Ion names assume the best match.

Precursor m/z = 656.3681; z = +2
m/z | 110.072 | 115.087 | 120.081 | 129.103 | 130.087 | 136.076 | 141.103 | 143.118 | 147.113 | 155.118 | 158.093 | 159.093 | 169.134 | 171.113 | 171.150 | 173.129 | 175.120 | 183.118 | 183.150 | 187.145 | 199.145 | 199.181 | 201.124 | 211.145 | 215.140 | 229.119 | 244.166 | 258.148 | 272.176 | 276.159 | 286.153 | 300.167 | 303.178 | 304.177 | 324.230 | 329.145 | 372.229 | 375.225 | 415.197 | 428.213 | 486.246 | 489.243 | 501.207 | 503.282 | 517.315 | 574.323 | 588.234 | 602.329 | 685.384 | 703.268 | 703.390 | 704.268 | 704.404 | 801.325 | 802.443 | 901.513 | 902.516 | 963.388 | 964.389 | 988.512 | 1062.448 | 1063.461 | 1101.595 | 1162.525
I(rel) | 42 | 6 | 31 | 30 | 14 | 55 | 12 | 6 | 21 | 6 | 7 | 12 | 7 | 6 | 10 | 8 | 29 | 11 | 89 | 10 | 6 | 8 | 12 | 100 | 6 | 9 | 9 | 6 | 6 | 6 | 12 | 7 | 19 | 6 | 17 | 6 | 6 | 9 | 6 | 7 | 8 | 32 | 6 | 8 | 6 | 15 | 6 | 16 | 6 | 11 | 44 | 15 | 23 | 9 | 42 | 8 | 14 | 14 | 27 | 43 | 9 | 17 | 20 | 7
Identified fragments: y1-H2O at 129.10 | y1-NH3 at 130.09 | y1 at 147.11 | immonium W at 159.09 | a2 at 183.15 | b2 at 211.15 | y2-H2O at 258.15 | y2 at 276.16 | b3 at 324.23 | internal EAQ at 329.15 | y3 at 375.23 | internal WVE at 415.20 | internal VEAQ at 428.21 | y8-NH3++ at 486.25 | y4 at 503.28 | y5 at 574.32 | y8 at 988.51 | y9 at 1101.60
ID: PLIWVEAQVEK (confident, 99%)
Molecular formula: C62H98N14O17; Mass error: -1.4 ppm; Intensity explained: 39%; Bond coverage: 7 of 10; Observed mass: 1310.722 Da

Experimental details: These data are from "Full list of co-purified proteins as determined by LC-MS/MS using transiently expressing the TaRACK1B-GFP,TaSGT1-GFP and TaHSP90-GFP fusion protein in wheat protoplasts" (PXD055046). The sample was sourced from Triticum aestivum. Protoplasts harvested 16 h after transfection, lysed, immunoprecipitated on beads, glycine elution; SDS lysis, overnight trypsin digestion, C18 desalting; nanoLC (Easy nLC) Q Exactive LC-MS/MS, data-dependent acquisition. Sample conditions: material: protoplasts; genotype: transient expression of TaSGT1-GFP; treatment: bait TaSGT1-GFP; time: 16 h after transfection; extract: immunoprecipitation eluate. Proteolysis: trypsin. Fragmentation used: HCD.